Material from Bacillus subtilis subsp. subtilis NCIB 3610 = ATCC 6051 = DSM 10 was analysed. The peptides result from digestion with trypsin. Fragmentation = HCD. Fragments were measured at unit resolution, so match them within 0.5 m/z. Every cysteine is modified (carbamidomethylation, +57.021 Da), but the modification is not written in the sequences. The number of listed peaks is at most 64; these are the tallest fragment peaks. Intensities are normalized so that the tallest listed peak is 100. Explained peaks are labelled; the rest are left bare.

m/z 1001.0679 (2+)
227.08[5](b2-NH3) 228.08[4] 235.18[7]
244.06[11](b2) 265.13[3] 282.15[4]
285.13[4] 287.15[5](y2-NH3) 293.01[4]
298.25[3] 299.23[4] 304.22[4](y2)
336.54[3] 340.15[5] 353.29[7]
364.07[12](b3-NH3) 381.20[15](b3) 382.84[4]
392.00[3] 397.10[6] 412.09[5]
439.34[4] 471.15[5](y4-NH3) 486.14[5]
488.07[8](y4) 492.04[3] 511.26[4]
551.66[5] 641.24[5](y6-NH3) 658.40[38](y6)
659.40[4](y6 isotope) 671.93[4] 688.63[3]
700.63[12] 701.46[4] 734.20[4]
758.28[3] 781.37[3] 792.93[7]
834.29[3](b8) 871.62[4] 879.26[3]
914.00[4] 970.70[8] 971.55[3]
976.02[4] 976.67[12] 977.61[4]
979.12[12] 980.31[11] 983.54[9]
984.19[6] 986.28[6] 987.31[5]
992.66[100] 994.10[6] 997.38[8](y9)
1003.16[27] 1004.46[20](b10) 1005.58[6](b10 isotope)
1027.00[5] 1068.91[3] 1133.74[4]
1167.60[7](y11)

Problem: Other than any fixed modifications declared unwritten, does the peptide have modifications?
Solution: The answer is no.

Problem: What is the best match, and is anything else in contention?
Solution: RSHPLAATGLPLEGIALER
Confidence: 99%